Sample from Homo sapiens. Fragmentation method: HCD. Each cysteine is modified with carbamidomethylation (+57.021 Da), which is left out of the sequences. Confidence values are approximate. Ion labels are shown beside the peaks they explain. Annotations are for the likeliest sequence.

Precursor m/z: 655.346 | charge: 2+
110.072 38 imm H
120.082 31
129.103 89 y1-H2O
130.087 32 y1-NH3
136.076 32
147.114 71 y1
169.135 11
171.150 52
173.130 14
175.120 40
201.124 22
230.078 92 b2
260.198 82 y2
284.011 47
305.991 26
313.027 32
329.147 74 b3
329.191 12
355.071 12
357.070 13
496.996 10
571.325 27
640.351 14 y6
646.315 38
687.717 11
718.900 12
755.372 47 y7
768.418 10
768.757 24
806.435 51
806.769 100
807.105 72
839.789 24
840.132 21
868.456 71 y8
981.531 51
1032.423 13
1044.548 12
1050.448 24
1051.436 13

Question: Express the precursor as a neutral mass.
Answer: The calculation (m/z − 1.00728) × 2 returns 1308.677 Da.

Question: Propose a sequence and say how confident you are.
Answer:
1. DNVLLDADGHIK | high, 99%

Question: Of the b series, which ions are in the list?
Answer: b2 and b3.

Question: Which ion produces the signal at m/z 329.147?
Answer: m/z 329.147 is due to b3, that is, the first 3 residues (DNV), charge 1+.

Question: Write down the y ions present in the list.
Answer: y1, y2, y6, y7 and y8.